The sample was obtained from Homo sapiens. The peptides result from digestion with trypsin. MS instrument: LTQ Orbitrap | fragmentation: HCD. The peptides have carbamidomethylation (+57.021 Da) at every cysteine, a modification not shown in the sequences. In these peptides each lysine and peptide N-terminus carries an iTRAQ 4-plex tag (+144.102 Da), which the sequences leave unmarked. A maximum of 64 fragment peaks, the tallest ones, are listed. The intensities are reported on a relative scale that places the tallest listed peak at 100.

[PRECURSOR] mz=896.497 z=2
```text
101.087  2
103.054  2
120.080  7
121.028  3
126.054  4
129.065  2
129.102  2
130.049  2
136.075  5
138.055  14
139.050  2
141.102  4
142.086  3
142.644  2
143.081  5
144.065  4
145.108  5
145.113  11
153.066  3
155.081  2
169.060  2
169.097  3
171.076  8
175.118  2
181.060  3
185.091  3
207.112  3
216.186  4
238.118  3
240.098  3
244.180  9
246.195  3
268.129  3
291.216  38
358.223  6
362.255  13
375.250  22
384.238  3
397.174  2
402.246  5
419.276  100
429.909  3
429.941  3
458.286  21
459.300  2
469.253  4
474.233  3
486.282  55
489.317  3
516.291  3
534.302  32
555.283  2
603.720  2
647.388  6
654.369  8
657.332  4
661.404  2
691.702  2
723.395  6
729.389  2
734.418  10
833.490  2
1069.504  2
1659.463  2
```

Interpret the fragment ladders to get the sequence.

A neutral mass of 1790.979 Da follows from the precursor at m/z 896.497 with charge 2+.

Stepping through the y ions from the C-terminus, beginning from water plus a proton (19.018):
y1 291.216: +272.198 = K(+144.10)
y2 362.255: +71.039 = A
y3 419.276: +57.021 = G
y4 534.302: +115.026 = possibly D
y5 647.388: +113.086 = L/I
y6 734.418: +87.030 = S
y7 833.490: +99.072 = V
The gap from the last y ion to the whole peptide (MH+) is 958.50, which corresponds to an unassigned stretch

Here is the b series, read from the N-terminus and starting from a proton (1.007):
b1 244.180: +243.173 = V with the terminal +144.10
b2 358.223: +114.043 = N
b3 486.282: +128.059 = Q
b5 654.369: +168.087 = a gap that could be A + P

Joining the ladders at b 654.369 and y 833.490: 305.13 = an unassigned stretch

These steps get as far as VNQ{168.087}{305.13}VSL{115.026}GAK, leaving the gaps open. I and L are not distinguished.

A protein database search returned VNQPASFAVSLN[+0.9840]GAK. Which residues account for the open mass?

The gap of 168.087 is PA, calculated 168.090.
The gap of 305.13 is SFA, calculated 305.138.
The gap of 115.026 is N[+0.9840], calculated 115.027.
The peptide's calculated mass is 1790.977 Da.

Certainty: almost certain
Peak labels: 291.216 y1; 362.255 y2; 419.276 y3; 534.302 y4; 647.388 y5; 734.418 y6; 833.490 y7; 244.180 b1; 358.223 b2; 486.282 b3; 654.369 b5; 402.246 y3-NH3; 516.291 y4-H2O; 469.253 b3-NH3; 723.395 b6-H2O; 216.186 a1; 458.286 a3; 129.065 internal-GA; 141.102 internal-PA-CO; 169.097 internal-PA; 120.080 imm(F)